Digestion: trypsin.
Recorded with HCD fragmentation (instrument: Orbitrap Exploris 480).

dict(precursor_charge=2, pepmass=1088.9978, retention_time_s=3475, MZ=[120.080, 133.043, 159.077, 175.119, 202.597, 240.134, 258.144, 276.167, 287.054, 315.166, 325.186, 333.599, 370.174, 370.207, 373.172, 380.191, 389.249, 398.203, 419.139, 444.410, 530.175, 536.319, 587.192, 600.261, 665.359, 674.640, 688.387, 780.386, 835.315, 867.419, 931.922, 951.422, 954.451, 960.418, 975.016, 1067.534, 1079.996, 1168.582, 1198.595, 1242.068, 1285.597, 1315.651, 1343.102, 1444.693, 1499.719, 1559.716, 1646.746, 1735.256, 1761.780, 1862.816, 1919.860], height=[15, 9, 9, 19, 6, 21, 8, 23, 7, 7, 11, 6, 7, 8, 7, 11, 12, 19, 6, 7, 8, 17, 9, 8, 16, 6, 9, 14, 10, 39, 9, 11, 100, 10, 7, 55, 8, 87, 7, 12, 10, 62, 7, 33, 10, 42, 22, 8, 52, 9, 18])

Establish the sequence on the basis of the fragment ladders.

Precursor m/z 1088.9978, charge 2+, neutral mass 2175.981 Da.

y ions, from the C-terminus, starting at water plus a proton (19.018):
y1 175.119: +156.101 = R
y2 276.167: +101.048 = T
y3 389.249: +113.082 = L/I
y4 536.319: +147.070 = F
y5 665.359: +129.040 = E
y6 780.386: +115.027 = D
y7 867.419: +87.033 = S
y8 954.451: +87.032 = S
y9 1067.534: +113.083 = L/I
y10 1168.582: +101.048 = T
y11 1315.651: +147.069 = F
y12 1444.693: +129.042 = E
y13 1559.716: +115.023 = D
y14 1646.746: +87.030 = S
y15 1761.780: +115.034 = tentatively D
y16 1862.816: +101.036 = T
Step from the last y ion to MH+: 314.17 = tentatively K + W, order unknown

b-ion series, N-terminus onward, starting at 1.007 (a proton):
b2 159.077: +158.070 = tentatively A + S, or G + T, order unknown
b3 258.144: +99.067 = V
b4 315.166: +57.022 = G

Putting the steps together: [158.070 Da]VGT[115.034 Da]SDEFTLSSDEFLTR. This is not a full sequence. Read L as L or I.

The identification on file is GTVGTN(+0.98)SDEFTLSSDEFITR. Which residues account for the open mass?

GT weighs 158.069, for the gap of 158.070.
N(+0.98) weighs 115.027, for the gap of 115.034.
Calculated mass 2175.981 Da; observed 2175.981 Da.

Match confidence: 99%
Peaks accounted for:
mz,ion
120.08,Imm-F
159.08,b2
175.12,y1
240.13,b3-H2O
258.14,b3
276.17,y2
315.17,b4
373.17,internal VGTN(+0.98)
389.25,y3
398.20,b5-H2O
419.14,internal TN(+0.98)SD
536.32,y4
600.26,b7-H2O
665.36,y5
780.39,y6
867.42,y7
931.92,y16++
951.42,y17-H2O++
954.45,y8
960.42,y17++
1067.53,y9
1080.00,p-H2O++
1168.58,y10
1315.65,y11
1444.69,y12
1559.72,y13
1646.75,y14
1761.78,y15
1862.82,y16
1919.86,y17